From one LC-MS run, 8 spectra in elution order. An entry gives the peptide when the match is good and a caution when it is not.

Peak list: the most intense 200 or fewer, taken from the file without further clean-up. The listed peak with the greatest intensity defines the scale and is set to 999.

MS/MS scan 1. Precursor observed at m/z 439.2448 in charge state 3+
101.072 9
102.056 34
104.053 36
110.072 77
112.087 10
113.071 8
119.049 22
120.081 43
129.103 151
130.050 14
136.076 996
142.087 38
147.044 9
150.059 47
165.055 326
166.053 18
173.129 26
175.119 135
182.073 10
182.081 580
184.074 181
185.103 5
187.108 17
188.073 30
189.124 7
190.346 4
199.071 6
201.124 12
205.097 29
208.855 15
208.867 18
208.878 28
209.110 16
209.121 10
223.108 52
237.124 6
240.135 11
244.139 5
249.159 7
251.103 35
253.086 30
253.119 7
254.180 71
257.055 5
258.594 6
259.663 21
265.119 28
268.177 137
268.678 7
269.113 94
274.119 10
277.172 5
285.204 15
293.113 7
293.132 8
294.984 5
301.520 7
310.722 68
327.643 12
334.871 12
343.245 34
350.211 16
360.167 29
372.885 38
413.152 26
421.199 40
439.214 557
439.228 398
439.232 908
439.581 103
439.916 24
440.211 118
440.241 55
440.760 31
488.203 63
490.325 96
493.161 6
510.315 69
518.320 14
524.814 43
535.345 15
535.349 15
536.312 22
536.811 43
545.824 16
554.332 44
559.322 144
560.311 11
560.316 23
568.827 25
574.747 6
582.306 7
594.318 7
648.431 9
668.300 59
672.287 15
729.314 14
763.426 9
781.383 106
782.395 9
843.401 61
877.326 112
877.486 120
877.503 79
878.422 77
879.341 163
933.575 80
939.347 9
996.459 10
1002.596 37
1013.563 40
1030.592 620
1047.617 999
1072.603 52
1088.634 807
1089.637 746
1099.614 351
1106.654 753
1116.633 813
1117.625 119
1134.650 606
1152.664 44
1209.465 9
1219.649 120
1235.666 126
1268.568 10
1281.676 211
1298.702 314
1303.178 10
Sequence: KRIHIRENSY
Conf.: 0.99
Other possibilities: none
Chemical formula: C57H94N20O16; Share of listed intensity explained: 42%; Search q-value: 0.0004
Identified fragments:
* 1047.617 = b8
* 136.076 = immonium Y
* 1116.633 = b9-H2O
* 1106.654 = a9
* 1030.592 = b8-NH3
* 1134.650 = b9
* 182.081 = y1
* 268.177 = b4²⁺
* 781.383 = y6
* 269.113 = y2
* 933.575 = b7
* 110.072 = immonium H
* 668.300 = y5
* 251.103 = y2-H2O
* 102.056 = immonium E
* 259.663 = b4-NH3²⁺
* 535.345 = b4
* 285.204 = b2
* 518.320 = b4-NH3
* 112.087 = immonium R-NH3
* 648.431 = b5
* 268.678 = b4²⁺ 13C
* 594.318 = y9²⁺

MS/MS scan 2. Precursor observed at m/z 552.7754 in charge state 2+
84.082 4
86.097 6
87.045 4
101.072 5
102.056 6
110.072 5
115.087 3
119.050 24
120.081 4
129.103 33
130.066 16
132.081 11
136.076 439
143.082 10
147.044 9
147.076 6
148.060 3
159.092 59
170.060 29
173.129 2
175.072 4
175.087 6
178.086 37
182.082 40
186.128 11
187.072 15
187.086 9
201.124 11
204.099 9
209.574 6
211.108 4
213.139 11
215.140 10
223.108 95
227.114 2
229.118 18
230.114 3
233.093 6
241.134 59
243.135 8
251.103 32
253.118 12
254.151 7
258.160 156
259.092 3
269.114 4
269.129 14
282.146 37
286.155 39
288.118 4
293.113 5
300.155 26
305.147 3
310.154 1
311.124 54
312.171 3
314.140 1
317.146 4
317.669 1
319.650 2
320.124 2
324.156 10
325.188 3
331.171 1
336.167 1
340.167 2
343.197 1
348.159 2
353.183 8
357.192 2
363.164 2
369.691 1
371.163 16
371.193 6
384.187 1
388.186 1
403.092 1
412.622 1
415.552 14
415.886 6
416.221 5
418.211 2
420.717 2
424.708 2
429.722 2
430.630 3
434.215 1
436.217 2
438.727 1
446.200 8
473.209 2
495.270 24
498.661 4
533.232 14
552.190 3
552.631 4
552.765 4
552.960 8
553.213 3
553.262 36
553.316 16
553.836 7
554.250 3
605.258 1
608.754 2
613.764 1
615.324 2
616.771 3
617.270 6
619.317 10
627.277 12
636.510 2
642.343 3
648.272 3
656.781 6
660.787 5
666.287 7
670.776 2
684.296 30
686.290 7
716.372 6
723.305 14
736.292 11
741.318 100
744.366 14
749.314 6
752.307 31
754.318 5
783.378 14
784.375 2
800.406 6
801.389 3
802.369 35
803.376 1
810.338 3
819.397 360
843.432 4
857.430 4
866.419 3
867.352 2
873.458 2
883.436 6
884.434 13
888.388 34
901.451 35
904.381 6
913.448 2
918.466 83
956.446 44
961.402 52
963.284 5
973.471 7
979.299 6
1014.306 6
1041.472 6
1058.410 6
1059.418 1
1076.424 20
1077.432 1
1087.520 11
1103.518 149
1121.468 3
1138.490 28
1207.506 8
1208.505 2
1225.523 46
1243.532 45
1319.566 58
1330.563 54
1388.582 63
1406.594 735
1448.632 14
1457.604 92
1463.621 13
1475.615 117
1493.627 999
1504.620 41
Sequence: WVAERGTTQG
Conf.: 0.90
Other possibilities: none
Chemical formula: C47H73N15O16; Share of listed intensity explained: 17%; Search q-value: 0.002
Identified fragments:
* 819.397 = y8
* 258.160 = a2
* 918.466 = y9
* 159.092 = immonium W
* 286.155 = b2
* 901.451 = b8
* 802.369 = y8-NH3
* 187.072 = y2-NH3
* 783.378 = b7-NH3
* 884.434 = b8-NH3
* 619.317 = y6
* 204.099 = y2
* 883.436 = b8-H2O
* 102.056 = immonium E
* 800.406 = b7
* 101.072 = immonium Q
* 288.118 = y3-NH3
* 801.389 = y8-H2O
* 642.343 = b5
* 305.147 = y3
* 357.192 = b3
* 784.375 = b7-NH3 13C
* 873.458 = a8
* 388.186 = y4-H2O
* 803.376 = y8-NH3 13C

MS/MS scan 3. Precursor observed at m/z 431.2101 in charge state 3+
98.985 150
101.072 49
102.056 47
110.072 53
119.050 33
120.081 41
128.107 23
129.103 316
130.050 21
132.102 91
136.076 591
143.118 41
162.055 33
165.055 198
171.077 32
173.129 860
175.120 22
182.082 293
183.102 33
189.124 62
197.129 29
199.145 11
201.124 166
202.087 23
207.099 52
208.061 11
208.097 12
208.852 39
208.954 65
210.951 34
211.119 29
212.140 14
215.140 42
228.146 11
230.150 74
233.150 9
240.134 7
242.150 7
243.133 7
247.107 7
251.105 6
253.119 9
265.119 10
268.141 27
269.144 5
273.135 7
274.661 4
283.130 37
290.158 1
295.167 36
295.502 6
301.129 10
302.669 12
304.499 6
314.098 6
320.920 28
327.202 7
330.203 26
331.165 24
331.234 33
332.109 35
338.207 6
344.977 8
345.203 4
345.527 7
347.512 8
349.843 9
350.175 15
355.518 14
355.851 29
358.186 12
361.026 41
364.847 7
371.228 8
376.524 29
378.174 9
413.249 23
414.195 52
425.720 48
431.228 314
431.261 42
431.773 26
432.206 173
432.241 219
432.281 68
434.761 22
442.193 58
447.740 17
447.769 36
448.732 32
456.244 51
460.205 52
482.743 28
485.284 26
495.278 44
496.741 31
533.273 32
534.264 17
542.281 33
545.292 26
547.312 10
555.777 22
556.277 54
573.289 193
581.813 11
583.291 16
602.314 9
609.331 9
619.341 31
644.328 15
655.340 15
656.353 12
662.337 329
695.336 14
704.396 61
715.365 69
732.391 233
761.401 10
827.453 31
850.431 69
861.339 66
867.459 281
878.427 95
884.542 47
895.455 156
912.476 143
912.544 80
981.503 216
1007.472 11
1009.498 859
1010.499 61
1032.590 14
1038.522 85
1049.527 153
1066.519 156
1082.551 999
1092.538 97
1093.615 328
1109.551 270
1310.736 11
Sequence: ARYRGQYNTY
Conf.: 0.99
Other possibilities: none
Chemical formula: C57H82N18O17; Share of listed intensity explained: 29%; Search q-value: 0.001
Identified fragments:
* 1009.498 = b8
* 136.076 = immonium Y
* 182.082 = y1
* 867.459 = a7
* 732.391 = b6
* 981.503 = a8
* 895.455 = b7
* 1092.538 = b9-H2O
* 878.427 = b7-NH3
* 715.365 = b6-NH3
* 1010.499 = b8 13C
* 704.396 = a6
* 101.072 = immonium Q
* 283.130 = y2
* 496.741 = b8-NH3²⁺
* 211.119 = b2-NH3
* 555.777 = b9²⁺
* 302.669 = b5²⁺
* 358.186 = b6-NH3²⁺
* 228.146 = b2
* 547.312 = b4
* 265.119 = y2-H2O

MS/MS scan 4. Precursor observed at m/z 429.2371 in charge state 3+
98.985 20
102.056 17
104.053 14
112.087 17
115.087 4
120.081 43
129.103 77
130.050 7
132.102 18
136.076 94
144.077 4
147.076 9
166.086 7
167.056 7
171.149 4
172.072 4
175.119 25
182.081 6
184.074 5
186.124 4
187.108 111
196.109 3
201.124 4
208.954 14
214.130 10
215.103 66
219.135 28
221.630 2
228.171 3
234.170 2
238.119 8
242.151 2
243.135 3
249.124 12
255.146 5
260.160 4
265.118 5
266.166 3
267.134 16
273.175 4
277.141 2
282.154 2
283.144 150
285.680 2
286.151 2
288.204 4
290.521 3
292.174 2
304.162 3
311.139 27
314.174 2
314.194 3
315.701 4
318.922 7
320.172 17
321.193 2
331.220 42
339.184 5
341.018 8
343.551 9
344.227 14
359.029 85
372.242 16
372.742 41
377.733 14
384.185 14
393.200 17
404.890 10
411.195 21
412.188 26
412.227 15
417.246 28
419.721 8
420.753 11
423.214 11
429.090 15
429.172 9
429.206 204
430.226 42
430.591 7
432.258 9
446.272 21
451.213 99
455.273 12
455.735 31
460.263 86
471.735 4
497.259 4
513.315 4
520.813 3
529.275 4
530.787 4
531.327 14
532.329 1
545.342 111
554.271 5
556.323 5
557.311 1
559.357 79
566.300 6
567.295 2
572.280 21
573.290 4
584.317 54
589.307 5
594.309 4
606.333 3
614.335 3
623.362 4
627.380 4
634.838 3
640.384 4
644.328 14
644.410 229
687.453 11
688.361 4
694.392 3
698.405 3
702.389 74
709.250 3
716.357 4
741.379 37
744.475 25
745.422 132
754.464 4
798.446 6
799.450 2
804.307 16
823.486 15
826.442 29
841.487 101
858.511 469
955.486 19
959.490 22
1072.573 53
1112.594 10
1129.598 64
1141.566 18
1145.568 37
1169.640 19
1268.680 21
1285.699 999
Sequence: GRIQELEERR
Conf.: 0.90
Other possibilities: none
Chemical formula: C52H92N20O18; Share of listed intensity explained: 33%; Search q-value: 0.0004
Identified fragments:
* 1285.699 = precursor
* 460.263 = y3
* 702.389 = y5
* 584.317 = b5
* 1072.573 = y8
* 331.220 = y2
* 826.442 = b7
* 219.135 = b4-H2O²⁺
* 175.119 = y1
* 959.490 = y7
* 572.280 = y4-NH3
* 955.486 = b8
* 102.056 = immonium E
* 112.087 = immonium R-NH3
* 455.273 = b4
* 214.130 = b2
* 798.446 = a7
* 566.300 = b5-H2O
* 556.323 = a5
* 589.307 = y4
* 471.735 = y7-NH3²⁺
* 606.333 = y9-NH3²⁺
* 314.194 = y2-NH3
* 221.630 = y3-H2O²⁺
* 286.151 = y4-H2O²⁺
* 799.450 = a7 13C
Looks chimeric with: RYMPPAHRNF/3 at m/z 430.22, with y1 166.086, b2 320.172, b3 451.213, y4 573.290, y5 644.328, b6 716.357, y6 741.379

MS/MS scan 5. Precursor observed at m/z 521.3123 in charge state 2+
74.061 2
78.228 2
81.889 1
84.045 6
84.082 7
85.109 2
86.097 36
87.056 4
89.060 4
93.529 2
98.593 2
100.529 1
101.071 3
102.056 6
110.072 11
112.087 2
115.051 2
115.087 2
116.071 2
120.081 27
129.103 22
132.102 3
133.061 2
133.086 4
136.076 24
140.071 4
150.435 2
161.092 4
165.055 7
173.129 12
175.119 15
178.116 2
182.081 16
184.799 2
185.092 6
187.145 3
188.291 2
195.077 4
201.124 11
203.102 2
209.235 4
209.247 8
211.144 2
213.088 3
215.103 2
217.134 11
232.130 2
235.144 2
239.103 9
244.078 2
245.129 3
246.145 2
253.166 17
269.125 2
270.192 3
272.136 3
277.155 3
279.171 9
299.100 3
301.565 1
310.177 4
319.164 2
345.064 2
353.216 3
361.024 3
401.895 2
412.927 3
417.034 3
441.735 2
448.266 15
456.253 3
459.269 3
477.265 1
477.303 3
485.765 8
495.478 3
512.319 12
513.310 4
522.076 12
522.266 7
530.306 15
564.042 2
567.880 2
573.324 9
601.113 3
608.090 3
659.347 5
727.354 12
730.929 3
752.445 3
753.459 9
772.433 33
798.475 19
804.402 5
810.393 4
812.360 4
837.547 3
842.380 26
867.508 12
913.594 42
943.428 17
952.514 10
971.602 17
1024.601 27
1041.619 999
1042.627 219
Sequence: LRLEAGLNR
Conf.: 0.65
Other possibilities: LRELGGIQR [0.15]; something unlisted [0.20]
More than one sequence is compatible with the scan.
Identified fragments (top candidate):
* 1041.619 = precursor
* 1042.627 = precursor 13C
* 86.097 = immonium L/I
* 772.433 = y7
* 253.166 = b2-NH3
* 175.119 = y1
* 530.306 = y5
* 512.319 = b4
* 867.508 = b8
* 753.459 = b7
* 102.056 = immonium E
* 84.045 = immonium E-H2O
* 659.347 = y6
* 87.056 = immonium N
* 270.192 = b2
* 459.269 = y4
* 272.136 = y2-NH3
* 456.253 = y8-NH3²⁺
* 112.087 = immonium R-NH3
Looks chimeric with: VTDNRAFGY/2 at m/z 521.75, with y1 182.081, b2 201.124, y2 239.103, y6 727.354, b7 804.402, y7 842.380, y8 943.428

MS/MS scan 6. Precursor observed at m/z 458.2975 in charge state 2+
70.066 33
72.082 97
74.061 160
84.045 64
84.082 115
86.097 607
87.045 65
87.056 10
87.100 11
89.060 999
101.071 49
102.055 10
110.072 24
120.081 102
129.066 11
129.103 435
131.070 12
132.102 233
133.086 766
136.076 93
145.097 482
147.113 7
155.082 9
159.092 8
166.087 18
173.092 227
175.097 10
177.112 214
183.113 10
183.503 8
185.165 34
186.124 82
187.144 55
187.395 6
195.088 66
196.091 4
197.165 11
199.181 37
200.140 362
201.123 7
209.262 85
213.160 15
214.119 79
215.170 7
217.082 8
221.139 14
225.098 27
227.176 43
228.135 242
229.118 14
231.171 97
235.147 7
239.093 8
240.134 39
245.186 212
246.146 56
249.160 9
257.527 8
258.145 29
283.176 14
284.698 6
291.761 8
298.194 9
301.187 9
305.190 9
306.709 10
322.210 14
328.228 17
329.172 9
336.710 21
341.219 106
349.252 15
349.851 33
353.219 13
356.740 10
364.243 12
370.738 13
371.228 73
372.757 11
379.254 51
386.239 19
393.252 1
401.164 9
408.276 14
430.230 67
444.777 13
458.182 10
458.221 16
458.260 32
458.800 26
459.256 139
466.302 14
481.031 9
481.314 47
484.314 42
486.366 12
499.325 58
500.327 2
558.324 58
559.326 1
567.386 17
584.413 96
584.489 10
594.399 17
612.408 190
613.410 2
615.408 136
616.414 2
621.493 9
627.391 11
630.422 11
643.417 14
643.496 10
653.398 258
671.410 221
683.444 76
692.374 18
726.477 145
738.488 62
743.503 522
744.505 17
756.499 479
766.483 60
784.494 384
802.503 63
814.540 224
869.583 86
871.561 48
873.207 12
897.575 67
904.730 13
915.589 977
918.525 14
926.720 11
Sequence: TAKEKLLL
Conf.: 0.99
Other possibilities: none
Chemical formula: C42H78N10O12; Share of listed intensity explained: 50%; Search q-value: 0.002
Identified fragments:
* 915.589 = precursor
* 86.097 = immonium L/I
* 743.503 = y6
* 145.097 = a2
* 756.499 = a7
* 784.494 = b7
* 653.398 = b6-H2O
* 132.102 = y1
* 173.092 = b2
* 814.540 = y7
* 671.410 = b6
* 245.186 = y2
* 74.061 = a1
* 726.477 = y6-NH3
* 615.408 = y5
* 84.082 = immonium K-NH3
* 371.228 = internal-EKL
* 430.230 = b4
* 84.045 = immonium E-H2O
* 766.483 = b7-H2O
* 499.325 = internal-KEKL
* 558.324 = b5
* 227.176 = y2-H2O
* 484.314 = internal-EKLL
* 386.239 = internal-KEK
* 744.505 = y6 13C
* 643.417 = a6
* 283.176 = b3-H2O
* 353.219 = internal-EKL-H2O
* 486.366 = y4
* 87.100 = immonium L/I 13C
* 102.055 = immonium E
* 155.082 = b2-H2O
* 301.187 = b3
* 500.327 = internal-KEKL 13C
* 616.414 = y5 13C
* 559.326 = b5 13C

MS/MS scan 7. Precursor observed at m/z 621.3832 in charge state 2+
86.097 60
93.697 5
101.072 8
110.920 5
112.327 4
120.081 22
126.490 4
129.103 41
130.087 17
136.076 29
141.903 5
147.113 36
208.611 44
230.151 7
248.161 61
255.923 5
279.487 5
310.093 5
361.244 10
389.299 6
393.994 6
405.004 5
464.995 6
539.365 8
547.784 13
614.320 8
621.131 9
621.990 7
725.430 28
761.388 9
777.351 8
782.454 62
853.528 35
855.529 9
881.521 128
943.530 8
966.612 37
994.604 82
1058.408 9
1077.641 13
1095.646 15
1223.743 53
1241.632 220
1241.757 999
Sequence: GRVLLGEGVLTK
Conf.: 0.45
Other possibilities: GRVLIGEGVLTK [0.45]
The sequence fits with Ile and with Leu.
Identified fragments (top candidate):
* 1241.757 = precursor
* 881.521 = b9
* 994.604 = b10
* 782.454 = b8
* 248.161 = y2
* 86.097 = immonium L/I
* 129.103 = y1-H2O
* 966.612 = a10
* 147.113 = y1
* 853.528 = a9
* 725.430 = b7
* 130.087 = y1-NH3
* 1095.646 = b11
* 1077.641 = b11-H2O
* 361.244 = y3
* 539.365 = b5
* 230.151 = y2-H2O

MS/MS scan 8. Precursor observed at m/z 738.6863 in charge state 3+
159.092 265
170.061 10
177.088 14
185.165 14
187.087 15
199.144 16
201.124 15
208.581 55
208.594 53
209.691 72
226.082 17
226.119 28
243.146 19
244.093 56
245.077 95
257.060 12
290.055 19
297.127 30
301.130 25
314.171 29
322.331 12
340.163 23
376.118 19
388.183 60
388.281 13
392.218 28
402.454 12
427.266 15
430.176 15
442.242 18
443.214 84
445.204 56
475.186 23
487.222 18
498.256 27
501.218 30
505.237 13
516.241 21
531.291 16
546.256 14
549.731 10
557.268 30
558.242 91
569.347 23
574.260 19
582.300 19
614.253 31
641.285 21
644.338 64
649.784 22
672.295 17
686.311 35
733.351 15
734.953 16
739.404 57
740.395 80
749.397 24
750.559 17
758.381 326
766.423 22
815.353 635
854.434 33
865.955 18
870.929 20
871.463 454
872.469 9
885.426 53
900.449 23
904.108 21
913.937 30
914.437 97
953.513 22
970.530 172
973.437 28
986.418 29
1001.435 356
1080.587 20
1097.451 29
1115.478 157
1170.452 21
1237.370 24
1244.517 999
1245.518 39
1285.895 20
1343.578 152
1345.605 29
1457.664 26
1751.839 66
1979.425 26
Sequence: IRGDDEEWNEVLNKAGPNAS
Conf.: 0.99
Other possibilities: none
Chemical formula: C93H144N28O35; Share of listed intensity explained: 77%; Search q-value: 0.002
Identified fragments:
* 1244.517 = b10
* 815.353 = b7
* 871.463 = y9
* 1001.435 = b8
* 758.381 = y8
* 159.092 = immonium W
* 970.530 = y10
* 1115.478 = b9
* 1343.578 = b11
* 245.077 = internal-DE
* 558.242 = b9²⁺
* 1751.839 = b15-H2O
* 644.338 = y7
* 388.183 = y4
* 445.204 = y5
* 244.093 = internal-NE
* 885.426 = b15²⁺
* 1245.518 = b10 13C
* 686.311 = b6
* 854.434 = y9-NH3
* 614.253 = b10-NH3²⁺
* 501.218 = b8²⁺
* 557.268 = b5
* 913.937 = b16²⁺
* 226.119 = internal-AGP
* 973.437 = a8
* 301.130 = internal-WN
* 340.163 = internal-AGPN
* 953.513 = y10-NH3
* 516.241 = y6
* 243.146 = internal-NK
* 442.242 = b4
* 226.082 = internal-NE-H2O
* 672.295 = b11²⁺
* 427.266 = internal-LNKA
* 430.176 = internal-EWN
* 177.088 = y2
* 549.731 = b9-NH3²⁺
* 872.469 = y9 13C

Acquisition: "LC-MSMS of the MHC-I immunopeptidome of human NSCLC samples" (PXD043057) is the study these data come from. The origin of the sample is Homo sapiens. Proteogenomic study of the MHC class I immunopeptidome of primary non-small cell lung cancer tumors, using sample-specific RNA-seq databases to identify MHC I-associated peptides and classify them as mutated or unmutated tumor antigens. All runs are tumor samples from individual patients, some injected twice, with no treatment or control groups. Prep note: protease digestion skipped. The data come from orbitrap.